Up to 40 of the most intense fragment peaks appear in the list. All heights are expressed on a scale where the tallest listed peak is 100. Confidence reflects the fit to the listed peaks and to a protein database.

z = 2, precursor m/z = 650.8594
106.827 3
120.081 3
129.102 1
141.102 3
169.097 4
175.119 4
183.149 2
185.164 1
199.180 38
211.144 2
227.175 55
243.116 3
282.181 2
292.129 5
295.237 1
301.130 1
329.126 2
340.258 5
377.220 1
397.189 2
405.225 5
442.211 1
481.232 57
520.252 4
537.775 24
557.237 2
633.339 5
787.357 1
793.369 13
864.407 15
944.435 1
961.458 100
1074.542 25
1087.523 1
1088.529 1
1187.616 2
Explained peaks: 175.119: y1 +R, 405.225: y3 +MV, 520.252: y4 +D, 633.339: y5 +L, 793.369: y6 +C[Carbamidomethyl], 397.189: y6 2+, 864.407: y7 +A, 961.458: y8 +P, 481.232: y8 2+, 1074.542: y9 +L, 537.775: y9 2+, 1187.616: y10 +I, 227.175: b2 +II, 340.258: b3 +L, 944.435: y8-NH3, 199.180: a2, 141.102: internal PA-CO, 169.097: internal PA, 183.149: internal LP-CO, 211.144: internal LP, 282.181: internal LPA, 329.126: internal PAC[Carbamidomethyl], 442.211: internal LPAC[Carbamidomethyl], 557.237: internal PAC[Carbamidomethyl]LD
Candidate: IILPAC[Carbamidomethyl]LDMVR (0.99)
Modifications: carbamidomethylation on C6
Molecular formula: C57H101N15O15S2
Precursor error: -0.0 ppm
Explained intensity: 94%
Precursor neutral mass: 1299.704 Da
Residues the ladder does not order: M9-V10

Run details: The sample: run type: standard; material: synthetic tryptic peptide pool. The instrument in this experiment was Orbitrap Fusion ETD; ions were fragmented by HCD. The sample consists of synthetic peptides.